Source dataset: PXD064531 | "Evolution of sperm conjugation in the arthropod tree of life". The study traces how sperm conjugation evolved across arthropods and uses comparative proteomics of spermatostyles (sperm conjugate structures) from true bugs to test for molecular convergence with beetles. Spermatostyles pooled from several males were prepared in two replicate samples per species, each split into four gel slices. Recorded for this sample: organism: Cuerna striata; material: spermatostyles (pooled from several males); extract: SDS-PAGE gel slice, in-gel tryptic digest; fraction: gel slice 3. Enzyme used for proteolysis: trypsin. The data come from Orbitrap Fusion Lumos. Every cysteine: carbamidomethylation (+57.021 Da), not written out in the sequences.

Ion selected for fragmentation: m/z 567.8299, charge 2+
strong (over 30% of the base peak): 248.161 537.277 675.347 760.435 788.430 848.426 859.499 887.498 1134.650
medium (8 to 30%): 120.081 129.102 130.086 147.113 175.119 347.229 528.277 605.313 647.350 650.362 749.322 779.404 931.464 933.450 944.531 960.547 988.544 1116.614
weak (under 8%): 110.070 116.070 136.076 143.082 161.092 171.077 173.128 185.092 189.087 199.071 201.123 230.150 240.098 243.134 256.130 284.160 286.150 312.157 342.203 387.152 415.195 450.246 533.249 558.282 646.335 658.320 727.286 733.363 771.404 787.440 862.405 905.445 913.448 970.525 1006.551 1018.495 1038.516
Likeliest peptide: REELFIVTK
Probability correct: 99%
Also possible: none
Modified residues: none | Chemical formula: C52H87N13O15 | Mass error: +0.7 ppm | Cleavages seen: 7 of 8 | Residues whose order the peaks leave open: R1-E2
Fragment annotation: 788.430: b6; 1134.650: parent; 675.347: b5; 887.498: b7; 859.499: a7; 760.435: a6; 248.161: y2; 129.102: y1-H2O; 147.113: y1; 528.277: b4; 960.547: y8-H2O; 647.350: a5; 130.086: y1-NH3; 988.544: b8; 120.081: immonium F; 347.229: y3; 771.404: b6-NH3; 230.150: y2-H2O; 201.123: int VT; 658.320: b5-NH3; 415.195: b3; 256.130: b4-NH3++; 173.128: int VT-CO; 243.134: int EL; 286.150: b2